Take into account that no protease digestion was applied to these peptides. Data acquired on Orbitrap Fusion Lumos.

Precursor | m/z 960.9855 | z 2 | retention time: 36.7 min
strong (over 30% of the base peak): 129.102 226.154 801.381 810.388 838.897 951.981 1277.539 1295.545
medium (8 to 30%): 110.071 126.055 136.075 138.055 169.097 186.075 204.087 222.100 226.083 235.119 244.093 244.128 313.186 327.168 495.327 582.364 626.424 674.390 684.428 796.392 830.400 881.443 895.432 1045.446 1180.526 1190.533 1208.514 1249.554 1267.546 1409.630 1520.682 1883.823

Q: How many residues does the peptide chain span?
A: 18 residues in total.

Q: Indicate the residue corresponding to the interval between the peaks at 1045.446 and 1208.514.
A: The distance between the peaks is 163.068, which fits the residue mass of tyrosine (Y), 163.063.

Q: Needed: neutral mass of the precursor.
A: It is 1919.956 Da, since (m/z − 1.00728) × 2 gives that value.

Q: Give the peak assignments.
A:
- imm(Y), 136.075
- b2-H2O, 226.083
- internal PK, 226.154
- b2, 244.093
- internal SPK, 313.186
- internal PKVGL, 495.327
- y6, 626.424
- y12++, 674.390
- b15-H2O++, 801.381
- b15++, 810.388
- b16-NH3++, 830.400
- b16++, 838.897
- b17++, 895.432
- prec-H2O++, 951.981
- b10, 1045.446
- a11, 1180.526
- b11, 1208.514
- a12, 1267.546
- b12-H2O, 1277.539
- b12, 1295.545
- b14, 1520.682

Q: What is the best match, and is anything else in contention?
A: ENSGADDRLSYSPKVGLL
Conf.: confident

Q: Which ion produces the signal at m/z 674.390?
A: The peak at m/z 674.390 belongs to y12++, i.e. the last 12 residues (DRLSYSPKVGLL), charge 2+.

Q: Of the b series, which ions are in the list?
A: b2, b10, b11, b12, b14, b15, b16 and b17.